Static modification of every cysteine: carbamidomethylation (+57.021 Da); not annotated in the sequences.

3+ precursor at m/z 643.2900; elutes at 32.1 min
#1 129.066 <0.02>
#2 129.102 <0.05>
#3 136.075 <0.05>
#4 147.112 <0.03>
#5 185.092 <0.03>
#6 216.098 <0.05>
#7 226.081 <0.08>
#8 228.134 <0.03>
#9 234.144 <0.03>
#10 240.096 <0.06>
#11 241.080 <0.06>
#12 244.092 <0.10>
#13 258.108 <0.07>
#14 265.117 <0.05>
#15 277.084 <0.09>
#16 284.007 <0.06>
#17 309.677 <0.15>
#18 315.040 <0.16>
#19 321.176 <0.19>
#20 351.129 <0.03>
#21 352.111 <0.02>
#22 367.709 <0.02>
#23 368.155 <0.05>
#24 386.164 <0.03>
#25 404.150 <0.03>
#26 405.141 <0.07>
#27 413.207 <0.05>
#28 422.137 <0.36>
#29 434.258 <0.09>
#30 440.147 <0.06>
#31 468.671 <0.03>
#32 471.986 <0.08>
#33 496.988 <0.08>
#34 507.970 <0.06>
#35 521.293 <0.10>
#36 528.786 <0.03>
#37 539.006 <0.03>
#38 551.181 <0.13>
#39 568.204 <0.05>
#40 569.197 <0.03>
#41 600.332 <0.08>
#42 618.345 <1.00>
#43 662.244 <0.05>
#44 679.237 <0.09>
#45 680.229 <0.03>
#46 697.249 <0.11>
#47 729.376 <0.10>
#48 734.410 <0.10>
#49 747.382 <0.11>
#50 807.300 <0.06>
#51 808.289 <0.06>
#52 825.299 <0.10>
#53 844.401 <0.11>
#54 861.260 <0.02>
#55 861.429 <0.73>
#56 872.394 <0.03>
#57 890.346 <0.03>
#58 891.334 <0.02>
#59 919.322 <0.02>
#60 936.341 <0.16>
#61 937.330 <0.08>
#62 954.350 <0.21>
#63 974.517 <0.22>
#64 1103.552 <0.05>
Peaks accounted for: 147.112 = y1 +K; 234.144 = y2 +S; 321.176 = y3 +S; 434.258 = y4 +L; 521.293 = y5 +S; 618.345 = y6 +P; 309.677 = y6(2+); 747.382 = y7 +E; 861.429 = y8 +N; 974.517 = y9 +I; 1103.552 = y10 +E; 440.147 = b3 +EYM(ox); 569.197 = b4 +E; 697.249 = b5 +Q; 825.299 = b6 +Q; 954.350 = b7 +E; 129.102 = y1-H2O; 600.332 = y6-H2O; 729.376 = y7-H2O; 844.401 = y8-NH3; 422.137 = b3-H2O; 551.181 = b4-H2O; 679.237 = b5-H2O; 680.229 = b5-NH3; 807.300 = b6-H2O; 808.289 = b6-NH3; 890.346 = b7-CH4SO; 936.341 = b7-H2O; 937.330 = b7-NH3; 265.117 = a2; 185.092 = int PS; 216.098 = int NE-CO; 226.081 = int NE-H2O; 228.134 = int IN; 240.096 = int EQ-H2O; 244.092 = int NE; 258.108 = int EQ; 277.084 = int M(ox)E; 368.155 = int EQQ-H2O; 386.164 = int EQQ; 405.141 = int M(ox)EQ; 568.204 = int YM(ox)EQ; 136.075 = imm. Y
Best hit: EYM(ox)EQQEINEPSLSSK [0.99]
PTMs: oxidation on M3; Error: -1.8 ppm; Backbone bonds with an ion: 13 of 15; Protein match: MARVEL domain-containing protein 2 (MARVELD2, Q8N4S9); Location: 376-391; Measured neutral mass: 1926.848 Da; Order taken from the database: E1-M3

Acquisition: Sampled organism(s): Homo sapiens. Protein digestion was performed with trypsin. Fragmentation was done with HCD.